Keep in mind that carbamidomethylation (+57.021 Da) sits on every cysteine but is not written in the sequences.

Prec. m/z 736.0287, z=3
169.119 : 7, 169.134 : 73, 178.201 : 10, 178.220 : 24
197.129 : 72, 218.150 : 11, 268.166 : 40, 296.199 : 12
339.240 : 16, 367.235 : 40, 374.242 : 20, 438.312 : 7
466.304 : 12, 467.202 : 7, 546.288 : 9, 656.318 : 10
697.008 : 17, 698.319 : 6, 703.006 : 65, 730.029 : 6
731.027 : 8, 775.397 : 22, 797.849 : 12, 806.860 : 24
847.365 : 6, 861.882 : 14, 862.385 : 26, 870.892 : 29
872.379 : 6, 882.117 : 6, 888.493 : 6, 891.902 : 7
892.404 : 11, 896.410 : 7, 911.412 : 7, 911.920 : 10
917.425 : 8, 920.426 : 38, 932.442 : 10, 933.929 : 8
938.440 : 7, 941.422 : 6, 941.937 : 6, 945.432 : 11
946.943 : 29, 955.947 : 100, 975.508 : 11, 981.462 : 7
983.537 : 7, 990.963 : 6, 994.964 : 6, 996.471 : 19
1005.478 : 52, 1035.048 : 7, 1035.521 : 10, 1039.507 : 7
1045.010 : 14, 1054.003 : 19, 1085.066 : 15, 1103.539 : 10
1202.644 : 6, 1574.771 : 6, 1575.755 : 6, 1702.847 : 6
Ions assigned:
| m/z | ion |
|---|---|
| 218.15 | y2 +AK |
| 374.24 | y4 +GV |
| 546.29 | y6 +GD |
| 775.40 | y8 +TQ |
| 888.49 | y9 +L |
| 975.51 | y10 +S |
| 1202.64 | y12 +VQ |
| 806.86 | y16²⁺ |
| 870.89 | y17²⁺ +Q |
| 920.43 | y18²⁺ +V |
| 955.95 | y19²⁺ +A |
| 1005.48 | y20²⁺ +V |
| 1054.00 | y21²⁺ +P |
| 703.01 | y21³⁺ |
| 197.13 | b2 +VP |
| 296.20 | b3 +V |
| 367.24 | b4 +A |
| 466.30 | b5 +V |
| 797.85 | y16-H2O²⁺ |
| 861.88 | y17-H2O²⁺ |
| 862.39 | y17-NH3²⁺ |
| 911.41 | y18-H2O²⁺ |
| 911.92 | y18-NH3²⁺ |
| 946.94 | y19-H2O²⁺ |
| 996.47 | y20-H2O²⁺ |
| 1045.01 | y21-H2O²⁺ |
| 169.13 | a2 |
| 339.24 | a4 |
| 438.31 | a5 |
| 730.03 | prec-H2O³⁺ |
| 1103.54 | prec²⁺ |
| 268.17 | PVA internal |
Proposed peptide: VPVAVQGEDAVQSLTQGDGVAK and a calcium ion in place of two protons (+37.947 Da), position not fixed by the fragments [strong, 90%]
Neutral mass: 2205.064 Da

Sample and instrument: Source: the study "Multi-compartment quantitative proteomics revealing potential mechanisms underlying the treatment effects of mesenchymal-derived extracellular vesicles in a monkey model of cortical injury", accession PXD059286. Sample from Macaca mulatta. Sample conditions: material: depleted plasma; health: cortical injury of primary motor cortex; time: 14 days after injury (before second infusion). The digestion used trypsin. Note that the data were acquired on Orbitrap Fusion Lumos with HCD fragmentation.